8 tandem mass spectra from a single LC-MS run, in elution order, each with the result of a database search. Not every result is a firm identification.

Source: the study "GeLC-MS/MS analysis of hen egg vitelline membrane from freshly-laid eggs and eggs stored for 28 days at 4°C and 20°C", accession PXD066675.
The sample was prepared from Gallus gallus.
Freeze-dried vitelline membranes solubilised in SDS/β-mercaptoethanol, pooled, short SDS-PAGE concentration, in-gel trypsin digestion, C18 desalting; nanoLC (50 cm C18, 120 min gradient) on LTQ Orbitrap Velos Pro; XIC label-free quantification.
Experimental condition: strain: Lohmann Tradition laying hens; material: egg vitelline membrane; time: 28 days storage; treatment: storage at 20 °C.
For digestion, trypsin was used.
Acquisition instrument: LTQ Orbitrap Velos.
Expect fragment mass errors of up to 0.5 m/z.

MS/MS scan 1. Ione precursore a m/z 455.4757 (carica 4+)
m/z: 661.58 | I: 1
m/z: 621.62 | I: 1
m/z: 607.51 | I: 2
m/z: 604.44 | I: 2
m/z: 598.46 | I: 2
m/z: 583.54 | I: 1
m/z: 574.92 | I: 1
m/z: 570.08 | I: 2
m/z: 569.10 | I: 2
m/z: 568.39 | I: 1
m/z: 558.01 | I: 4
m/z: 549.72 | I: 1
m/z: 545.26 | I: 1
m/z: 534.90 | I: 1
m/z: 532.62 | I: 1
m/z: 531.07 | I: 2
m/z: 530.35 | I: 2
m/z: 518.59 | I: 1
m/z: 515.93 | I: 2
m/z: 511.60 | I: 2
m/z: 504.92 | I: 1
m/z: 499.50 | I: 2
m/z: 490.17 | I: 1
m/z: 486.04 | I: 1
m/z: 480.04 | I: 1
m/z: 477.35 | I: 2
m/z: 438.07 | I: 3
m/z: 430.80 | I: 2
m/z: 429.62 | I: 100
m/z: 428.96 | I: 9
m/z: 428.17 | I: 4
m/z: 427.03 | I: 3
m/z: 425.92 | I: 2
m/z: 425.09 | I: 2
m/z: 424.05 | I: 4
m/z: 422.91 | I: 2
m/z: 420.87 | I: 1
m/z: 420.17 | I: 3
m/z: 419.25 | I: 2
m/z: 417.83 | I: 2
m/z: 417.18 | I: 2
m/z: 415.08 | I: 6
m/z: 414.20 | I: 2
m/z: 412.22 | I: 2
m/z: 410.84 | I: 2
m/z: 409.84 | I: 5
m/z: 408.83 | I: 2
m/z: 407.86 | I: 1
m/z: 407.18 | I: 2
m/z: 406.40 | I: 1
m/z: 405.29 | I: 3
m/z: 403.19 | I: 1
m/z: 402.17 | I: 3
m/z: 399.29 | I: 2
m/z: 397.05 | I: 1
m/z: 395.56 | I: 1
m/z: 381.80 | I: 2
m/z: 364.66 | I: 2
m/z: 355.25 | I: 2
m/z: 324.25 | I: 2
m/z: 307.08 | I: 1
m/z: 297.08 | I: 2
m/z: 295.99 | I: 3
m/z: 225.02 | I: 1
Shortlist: unidentified

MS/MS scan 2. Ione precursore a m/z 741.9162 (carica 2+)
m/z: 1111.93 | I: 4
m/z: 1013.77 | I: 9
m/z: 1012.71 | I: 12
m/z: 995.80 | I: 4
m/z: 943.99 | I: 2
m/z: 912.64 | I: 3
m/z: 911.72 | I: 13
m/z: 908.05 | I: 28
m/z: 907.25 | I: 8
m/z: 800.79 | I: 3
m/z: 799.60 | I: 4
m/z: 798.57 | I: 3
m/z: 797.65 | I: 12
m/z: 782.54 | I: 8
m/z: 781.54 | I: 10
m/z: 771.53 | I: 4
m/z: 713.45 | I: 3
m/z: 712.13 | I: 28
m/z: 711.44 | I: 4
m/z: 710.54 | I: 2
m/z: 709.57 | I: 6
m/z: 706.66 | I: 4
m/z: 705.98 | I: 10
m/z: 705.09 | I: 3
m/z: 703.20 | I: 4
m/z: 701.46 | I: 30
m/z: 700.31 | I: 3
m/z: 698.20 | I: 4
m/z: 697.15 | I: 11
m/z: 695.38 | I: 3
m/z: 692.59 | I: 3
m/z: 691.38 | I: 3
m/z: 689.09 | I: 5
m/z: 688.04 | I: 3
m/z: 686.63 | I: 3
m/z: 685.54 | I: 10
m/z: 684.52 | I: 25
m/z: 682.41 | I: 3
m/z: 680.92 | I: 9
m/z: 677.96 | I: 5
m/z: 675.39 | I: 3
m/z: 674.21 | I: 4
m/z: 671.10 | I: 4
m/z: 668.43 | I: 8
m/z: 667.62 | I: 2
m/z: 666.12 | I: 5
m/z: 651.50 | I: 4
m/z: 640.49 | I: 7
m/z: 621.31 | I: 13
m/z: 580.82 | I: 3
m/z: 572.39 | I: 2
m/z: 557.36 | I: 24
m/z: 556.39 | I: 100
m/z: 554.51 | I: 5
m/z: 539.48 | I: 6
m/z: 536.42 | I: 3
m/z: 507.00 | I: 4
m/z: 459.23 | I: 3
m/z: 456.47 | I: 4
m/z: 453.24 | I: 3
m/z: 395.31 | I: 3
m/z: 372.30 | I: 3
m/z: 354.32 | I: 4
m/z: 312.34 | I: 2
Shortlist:
#1 EIEVTNLKPGQVR (almost certain, 99%)
What each peak is: 354.32: b3-H2O | 372.30: b3 | 453.24: b4-H2O | 539.48: y5-NH3 | 556.39: y5 | 557.36: y5 isotope | 572.39: b5 | 668.43: b6-H2O | 684.52: y6 | 685.54: y6 isotope | 771.53: a7 | 781.54: b7-H2O | 797.65: y7 | 798.57: y7 isotope | 799.60: b7 | 911.72: y8 | 912.64: y8 isotope | 1012.71: y9 | 1013.77: y9 isotope

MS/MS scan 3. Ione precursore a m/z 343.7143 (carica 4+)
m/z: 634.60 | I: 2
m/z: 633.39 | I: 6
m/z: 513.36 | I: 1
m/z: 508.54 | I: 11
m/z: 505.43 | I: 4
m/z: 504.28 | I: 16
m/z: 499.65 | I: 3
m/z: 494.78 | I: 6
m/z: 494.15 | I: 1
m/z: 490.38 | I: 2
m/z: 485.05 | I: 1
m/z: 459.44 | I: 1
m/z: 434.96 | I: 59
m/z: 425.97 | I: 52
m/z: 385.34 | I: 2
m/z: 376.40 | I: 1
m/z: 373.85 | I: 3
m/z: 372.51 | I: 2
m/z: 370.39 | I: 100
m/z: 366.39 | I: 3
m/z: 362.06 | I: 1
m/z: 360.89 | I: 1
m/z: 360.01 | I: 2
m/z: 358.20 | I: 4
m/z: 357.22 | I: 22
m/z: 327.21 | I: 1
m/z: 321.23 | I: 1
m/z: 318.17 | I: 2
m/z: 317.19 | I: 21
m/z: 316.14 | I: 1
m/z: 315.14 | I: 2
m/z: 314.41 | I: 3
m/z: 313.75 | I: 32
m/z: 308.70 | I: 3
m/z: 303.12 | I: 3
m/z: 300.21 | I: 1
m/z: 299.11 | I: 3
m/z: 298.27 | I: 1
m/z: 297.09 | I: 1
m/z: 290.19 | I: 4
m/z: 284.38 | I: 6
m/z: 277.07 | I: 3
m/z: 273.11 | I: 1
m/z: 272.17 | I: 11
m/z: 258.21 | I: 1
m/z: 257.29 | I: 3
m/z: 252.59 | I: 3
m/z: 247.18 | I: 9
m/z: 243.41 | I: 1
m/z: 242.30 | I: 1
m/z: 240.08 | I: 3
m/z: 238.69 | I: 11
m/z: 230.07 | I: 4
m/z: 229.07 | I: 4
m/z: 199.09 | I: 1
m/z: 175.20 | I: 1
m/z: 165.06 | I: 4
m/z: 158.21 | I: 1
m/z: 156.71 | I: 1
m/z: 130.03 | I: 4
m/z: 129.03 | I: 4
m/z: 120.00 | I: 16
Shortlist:
#1 KEVFELLKIPR (almost certain, 99%)
What each peak is: 120.00: immonium F | 247.18: y6^3 | 272.17: y2 | 313.75: y5^2 | 317.19: b5^2 | 357.22: b3 | 358.20: b3 isotope | 370.39: y6^2 | 373.85: b6^2 | 425.97: y7-H2O^2 | 434.96: y7^2 | 504.28: b4 | 505.43: b4 isotope | 508.54: y8^2 | 633.39: b5

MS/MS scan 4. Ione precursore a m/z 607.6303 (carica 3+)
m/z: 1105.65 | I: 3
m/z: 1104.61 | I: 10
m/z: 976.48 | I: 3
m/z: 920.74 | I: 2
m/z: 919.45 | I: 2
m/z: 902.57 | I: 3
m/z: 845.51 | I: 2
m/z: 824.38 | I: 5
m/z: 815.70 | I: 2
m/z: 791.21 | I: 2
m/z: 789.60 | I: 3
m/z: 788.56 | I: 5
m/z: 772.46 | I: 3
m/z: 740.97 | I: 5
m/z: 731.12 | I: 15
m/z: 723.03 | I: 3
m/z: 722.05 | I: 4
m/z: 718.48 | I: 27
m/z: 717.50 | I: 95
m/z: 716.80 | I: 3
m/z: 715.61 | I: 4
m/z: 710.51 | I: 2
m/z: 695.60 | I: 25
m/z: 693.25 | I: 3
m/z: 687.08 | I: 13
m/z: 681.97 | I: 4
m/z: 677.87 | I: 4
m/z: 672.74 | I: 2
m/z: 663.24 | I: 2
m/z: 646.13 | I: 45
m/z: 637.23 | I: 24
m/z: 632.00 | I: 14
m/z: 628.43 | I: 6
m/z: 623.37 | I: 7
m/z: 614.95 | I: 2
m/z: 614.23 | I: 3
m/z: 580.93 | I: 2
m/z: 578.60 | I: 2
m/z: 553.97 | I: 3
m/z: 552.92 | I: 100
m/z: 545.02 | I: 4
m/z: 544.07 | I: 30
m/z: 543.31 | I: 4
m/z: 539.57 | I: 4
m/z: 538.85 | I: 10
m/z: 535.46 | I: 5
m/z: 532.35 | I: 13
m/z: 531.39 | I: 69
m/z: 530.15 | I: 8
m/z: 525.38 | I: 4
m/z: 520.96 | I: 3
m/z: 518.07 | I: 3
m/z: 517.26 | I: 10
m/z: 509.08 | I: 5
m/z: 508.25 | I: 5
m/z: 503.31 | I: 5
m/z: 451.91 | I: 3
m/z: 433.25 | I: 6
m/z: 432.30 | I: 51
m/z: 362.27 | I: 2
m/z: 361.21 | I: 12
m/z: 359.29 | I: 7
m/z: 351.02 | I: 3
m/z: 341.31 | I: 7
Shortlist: unassigned

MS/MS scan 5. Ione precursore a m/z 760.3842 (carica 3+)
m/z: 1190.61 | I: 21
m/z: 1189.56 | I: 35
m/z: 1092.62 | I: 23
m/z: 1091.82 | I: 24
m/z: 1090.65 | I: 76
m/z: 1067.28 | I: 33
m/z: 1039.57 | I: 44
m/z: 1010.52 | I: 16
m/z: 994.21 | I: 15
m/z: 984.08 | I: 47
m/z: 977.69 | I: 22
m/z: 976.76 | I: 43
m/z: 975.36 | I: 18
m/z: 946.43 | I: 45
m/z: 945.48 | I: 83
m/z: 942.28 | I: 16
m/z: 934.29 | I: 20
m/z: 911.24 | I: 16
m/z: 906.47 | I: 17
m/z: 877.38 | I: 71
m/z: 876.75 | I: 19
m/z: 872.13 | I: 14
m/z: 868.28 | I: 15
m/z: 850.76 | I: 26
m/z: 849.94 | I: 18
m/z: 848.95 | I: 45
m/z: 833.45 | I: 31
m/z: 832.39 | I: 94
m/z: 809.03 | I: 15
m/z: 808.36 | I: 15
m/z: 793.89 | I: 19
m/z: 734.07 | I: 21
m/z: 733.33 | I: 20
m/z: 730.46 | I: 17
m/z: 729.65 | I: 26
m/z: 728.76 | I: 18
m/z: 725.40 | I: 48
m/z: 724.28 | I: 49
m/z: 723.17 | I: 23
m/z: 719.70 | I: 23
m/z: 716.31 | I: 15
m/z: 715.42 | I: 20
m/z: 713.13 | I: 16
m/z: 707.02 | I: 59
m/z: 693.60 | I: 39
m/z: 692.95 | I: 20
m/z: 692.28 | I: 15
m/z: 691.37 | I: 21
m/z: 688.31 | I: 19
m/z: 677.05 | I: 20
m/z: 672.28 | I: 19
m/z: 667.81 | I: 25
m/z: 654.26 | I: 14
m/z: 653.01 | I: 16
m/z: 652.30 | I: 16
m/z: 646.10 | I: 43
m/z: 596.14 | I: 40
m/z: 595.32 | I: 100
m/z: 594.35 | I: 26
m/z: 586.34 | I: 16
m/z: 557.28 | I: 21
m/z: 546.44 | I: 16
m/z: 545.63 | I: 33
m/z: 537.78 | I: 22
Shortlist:
#1 AIQTLHLAQNPFIC[Carbamidomethyl]DC[Carbamidomethyl]HLK (almost certain, 99%)
What each peak is: 557.28: y4 | 594.35: b11^2 | 595.32: y9^2 | 652.30: y10^2 | 667.81: b12^2 | 672.28: y5 | 724.28: b13^2 | 808.36: y13^2 | 832.39: y6 | 833.45: y6 isotope | 877.38: y14^2 | 942.28: b16^2 | 945.48: y7 | 946.43: y7 isotope | 984.08: y16^2 | 1010.52: b17^2 | 1067.28: b18^2 | 1090.65: b10 | 1091.82: b10 isotope | 1189.56: y9 | 1190.61: y9 isotope

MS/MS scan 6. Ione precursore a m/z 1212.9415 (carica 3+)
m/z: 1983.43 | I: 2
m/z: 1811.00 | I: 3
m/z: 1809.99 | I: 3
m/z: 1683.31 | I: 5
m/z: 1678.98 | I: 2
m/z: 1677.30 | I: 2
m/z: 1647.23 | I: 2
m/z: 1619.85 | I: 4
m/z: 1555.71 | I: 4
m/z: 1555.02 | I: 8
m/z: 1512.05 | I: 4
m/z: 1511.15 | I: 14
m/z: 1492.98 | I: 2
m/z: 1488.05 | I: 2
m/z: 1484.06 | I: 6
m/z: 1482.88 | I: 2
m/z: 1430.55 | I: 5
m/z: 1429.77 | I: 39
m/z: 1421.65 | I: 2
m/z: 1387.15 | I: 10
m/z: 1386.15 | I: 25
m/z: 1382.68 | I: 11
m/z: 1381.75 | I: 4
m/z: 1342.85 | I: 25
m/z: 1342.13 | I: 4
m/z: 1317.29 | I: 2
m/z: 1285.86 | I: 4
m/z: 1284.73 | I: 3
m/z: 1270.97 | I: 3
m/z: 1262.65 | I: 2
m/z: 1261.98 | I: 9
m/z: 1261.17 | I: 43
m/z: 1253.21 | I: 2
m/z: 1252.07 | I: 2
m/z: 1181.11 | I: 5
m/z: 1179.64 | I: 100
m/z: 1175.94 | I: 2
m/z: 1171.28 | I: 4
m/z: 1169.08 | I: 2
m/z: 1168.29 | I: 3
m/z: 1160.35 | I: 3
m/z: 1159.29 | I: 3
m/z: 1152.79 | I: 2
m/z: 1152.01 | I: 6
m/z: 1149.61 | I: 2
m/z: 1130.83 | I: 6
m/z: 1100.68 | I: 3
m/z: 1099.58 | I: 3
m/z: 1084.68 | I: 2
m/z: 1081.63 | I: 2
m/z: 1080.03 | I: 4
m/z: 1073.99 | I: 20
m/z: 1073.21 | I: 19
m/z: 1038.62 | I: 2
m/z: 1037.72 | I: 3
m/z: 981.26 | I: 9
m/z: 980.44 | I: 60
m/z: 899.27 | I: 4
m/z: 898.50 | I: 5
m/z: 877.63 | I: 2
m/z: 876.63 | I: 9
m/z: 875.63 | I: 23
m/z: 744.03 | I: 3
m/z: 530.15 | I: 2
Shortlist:
#1 IATDESYSSYYPDADYPLVKVLRDPIYVEVR (highly likely, 90%)
What each peak is: 530.15: b5 | 744.03: y12^2 | 875.63: y7 | 876.63: y7 isotope | 898.50: y15^2 | 980.44: y16^2 | 1037.72: y17^2 | 1073.21: y18^2 | 1073.99: y27-H2O^3 or y27-NH3^3 | 1099.58: b10-H2O | 1100.68: b10-H2O isotope | 1179.64: y20^2 | 1261.17: y21^2 | 1262.65: b11-H2O | 1342.13: y22^2 | 1381.75: b24^2 | 1386.15: y23^2 | 1511.15: y25^2

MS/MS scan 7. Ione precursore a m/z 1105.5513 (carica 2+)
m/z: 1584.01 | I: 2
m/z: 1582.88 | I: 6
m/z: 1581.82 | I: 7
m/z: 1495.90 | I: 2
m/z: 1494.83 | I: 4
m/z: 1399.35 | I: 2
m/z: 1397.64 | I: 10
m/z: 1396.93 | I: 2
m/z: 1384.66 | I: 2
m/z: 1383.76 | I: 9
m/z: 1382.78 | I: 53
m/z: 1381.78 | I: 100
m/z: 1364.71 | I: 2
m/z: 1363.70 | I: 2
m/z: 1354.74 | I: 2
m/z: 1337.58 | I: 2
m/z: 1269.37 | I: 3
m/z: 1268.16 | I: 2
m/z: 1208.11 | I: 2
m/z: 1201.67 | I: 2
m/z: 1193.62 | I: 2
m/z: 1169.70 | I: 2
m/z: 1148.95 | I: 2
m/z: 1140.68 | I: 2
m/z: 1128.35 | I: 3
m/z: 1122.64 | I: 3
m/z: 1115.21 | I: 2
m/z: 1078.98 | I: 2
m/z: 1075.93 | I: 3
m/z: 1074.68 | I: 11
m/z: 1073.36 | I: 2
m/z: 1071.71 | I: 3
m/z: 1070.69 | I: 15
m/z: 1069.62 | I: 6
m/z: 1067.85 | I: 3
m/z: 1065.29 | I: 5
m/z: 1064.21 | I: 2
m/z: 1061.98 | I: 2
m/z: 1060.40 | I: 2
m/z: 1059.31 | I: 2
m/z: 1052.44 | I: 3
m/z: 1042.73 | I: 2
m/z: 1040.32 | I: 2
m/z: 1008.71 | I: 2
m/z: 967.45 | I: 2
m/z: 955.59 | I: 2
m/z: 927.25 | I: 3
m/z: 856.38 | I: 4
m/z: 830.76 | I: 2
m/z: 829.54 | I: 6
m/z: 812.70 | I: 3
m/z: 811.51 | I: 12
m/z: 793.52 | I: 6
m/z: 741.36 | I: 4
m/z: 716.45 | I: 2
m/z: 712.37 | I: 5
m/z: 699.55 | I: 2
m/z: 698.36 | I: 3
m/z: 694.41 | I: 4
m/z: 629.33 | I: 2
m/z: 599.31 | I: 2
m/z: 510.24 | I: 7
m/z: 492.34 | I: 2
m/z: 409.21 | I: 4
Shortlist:
#1 ILTSDVSIPDVDVDFGTNFR (highly likely, 90%)
What each peak is: 629.33: b6 | 698.36: b7-H2O | 716.45: b7 | 741.36: y6 | 811.51: b8-H2O | 812.70: b8-H2O isotope | 829.54: b8 | 856.38: y7 | 955.59: y8 | 1052.44: y9-H2O | 1070.69: y9 | 1071.71: y9 isotope | 1122.64: b11-H2O | 1140.68: b11 | 1169.70: y10 | 1354.74: b13 | 1364.71: y12-NH3 | 1381.78: y12 | 1382.78: y12 isotope | 1494.83: y13 | 1495.90: y13 isotope | 1581.82: y14 | 1582.88: y14 isotope

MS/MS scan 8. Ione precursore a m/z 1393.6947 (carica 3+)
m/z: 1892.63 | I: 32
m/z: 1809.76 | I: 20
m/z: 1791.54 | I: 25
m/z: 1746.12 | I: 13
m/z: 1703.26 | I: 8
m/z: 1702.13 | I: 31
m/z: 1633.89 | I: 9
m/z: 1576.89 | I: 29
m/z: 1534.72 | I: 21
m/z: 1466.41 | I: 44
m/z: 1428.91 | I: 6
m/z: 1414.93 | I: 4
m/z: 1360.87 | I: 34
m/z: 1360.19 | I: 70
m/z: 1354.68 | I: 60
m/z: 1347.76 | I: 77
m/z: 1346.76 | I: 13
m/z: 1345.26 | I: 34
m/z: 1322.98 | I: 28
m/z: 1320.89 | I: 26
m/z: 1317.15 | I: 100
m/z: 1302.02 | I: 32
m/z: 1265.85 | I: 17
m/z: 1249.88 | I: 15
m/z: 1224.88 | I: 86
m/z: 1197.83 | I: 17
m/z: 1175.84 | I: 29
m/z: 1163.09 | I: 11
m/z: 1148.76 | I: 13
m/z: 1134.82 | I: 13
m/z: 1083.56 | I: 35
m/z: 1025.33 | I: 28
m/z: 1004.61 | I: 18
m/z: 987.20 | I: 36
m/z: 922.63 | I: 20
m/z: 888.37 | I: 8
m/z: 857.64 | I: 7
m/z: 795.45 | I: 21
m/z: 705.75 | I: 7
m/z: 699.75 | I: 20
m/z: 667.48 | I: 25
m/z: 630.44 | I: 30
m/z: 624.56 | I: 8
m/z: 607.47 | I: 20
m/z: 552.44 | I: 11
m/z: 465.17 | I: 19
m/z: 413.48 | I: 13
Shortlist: no reliable match